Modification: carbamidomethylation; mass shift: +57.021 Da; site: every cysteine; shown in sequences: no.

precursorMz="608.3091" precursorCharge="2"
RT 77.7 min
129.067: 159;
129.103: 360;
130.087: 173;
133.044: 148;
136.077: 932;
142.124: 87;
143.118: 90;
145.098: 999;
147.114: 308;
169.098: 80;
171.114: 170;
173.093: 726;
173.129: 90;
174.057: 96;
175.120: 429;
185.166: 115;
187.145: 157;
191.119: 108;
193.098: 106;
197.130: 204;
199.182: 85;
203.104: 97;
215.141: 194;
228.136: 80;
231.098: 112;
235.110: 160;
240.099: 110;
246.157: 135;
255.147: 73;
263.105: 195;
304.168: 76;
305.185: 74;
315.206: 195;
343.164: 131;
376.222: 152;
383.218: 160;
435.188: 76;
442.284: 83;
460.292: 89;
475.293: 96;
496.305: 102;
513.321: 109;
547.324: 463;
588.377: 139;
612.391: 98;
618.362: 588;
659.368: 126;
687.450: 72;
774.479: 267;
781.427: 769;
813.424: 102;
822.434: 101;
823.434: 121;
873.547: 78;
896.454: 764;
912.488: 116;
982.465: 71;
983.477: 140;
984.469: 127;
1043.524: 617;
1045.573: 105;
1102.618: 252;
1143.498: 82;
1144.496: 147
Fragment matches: 145.098 a2, 136.077 Imm-Y, 781.427 y7, 896.454 y8, 173.093 b2, 1043.524 y9, 618.362 y6, 547.324 y5, 175.120 y1, 197.130 internal-TL-H2O, 263.105 internal-FD, 215.141 internal-TL, 235.110 internal-YA, 187.145 internal-TL-CO, 246.157 y2, 460.292 y4, 442.284 y4-H2O, 435.188 b4
Proposed peptide: TAFDYASTLAR (confidence 0.99)
Mods: none
Elemental formula: C54H82N14O18
Precursor error: +8.6 ppm
Protein's organism: Bombyx mori
Precursor neutral mass: 1214.604 Da
Order not shown by the fragments: T1-A2, T8-L9
Further peaks fit a co-eluting peptide: IGGDVSVLVAGTK (2+, m/z 608.36): 147.114 y1, 171.114 b2, 228.136 b3, 305.185 y3, 343.164 b4, 376.222 y4, 475.293 y5, 588.377 y6, 687.450 y7, 774.479 y8, 873.547 y9, 1102.618 y12

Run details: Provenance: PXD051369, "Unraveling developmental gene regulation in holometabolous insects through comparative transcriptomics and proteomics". Species of origin: Bombyx mori. The sample: material: whole animal; time: egg, freshly laid (white); stage: egg. Cleavage enzyme: trypsin. The peptide ions were fragmented by HCD; the mass spectrometer was Orbitrap Exploris 480.